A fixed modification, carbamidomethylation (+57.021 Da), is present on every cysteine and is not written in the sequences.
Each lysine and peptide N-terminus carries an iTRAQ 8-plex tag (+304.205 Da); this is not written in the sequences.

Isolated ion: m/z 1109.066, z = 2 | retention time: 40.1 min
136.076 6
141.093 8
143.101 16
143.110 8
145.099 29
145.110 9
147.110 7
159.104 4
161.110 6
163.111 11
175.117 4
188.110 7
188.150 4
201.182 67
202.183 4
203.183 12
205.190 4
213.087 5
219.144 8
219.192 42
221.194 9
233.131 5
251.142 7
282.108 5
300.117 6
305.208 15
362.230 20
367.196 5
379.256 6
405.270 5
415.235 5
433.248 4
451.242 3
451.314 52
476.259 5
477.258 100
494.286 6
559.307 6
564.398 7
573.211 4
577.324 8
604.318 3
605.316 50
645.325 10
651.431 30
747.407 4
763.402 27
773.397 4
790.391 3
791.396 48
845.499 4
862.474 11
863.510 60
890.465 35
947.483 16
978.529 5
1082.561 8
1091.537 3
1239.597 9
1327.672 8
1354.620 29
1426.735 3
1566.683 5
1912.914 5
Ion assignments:
451.314	y1
564.398	y2
651.431	y3
863.510	y5
978.529	y6
1327.672	y9
1426.735	y10
362.230	b1
477.258	b2
605.316	b3
791.396	b4
890.465	b5
947.483	b6
1239.597	b8
1354.620	b9
1566.683	b11
845.499	y5-H2O
773.397	b4-H2O
577.324	a3
763.402	a4
213.087	int. DP
282.108	int. PDS-H2O
300.117	int. PDS
136.076	Imm-Y
Sequence: GDQWVGYEDPDSLK
P(correct): 99%
Bond coverage: 11 of 13 | Precursor neutral mass: 2216.117 Da

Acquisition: The sample material stems from Penaeus vannamei. Sample details: material: hepatopancreas; treatment: white spot syndrome virus infection; time: 12 h post infection. The proteins had been digested by trypsin. Spectra were acquired on Q Exactive HF.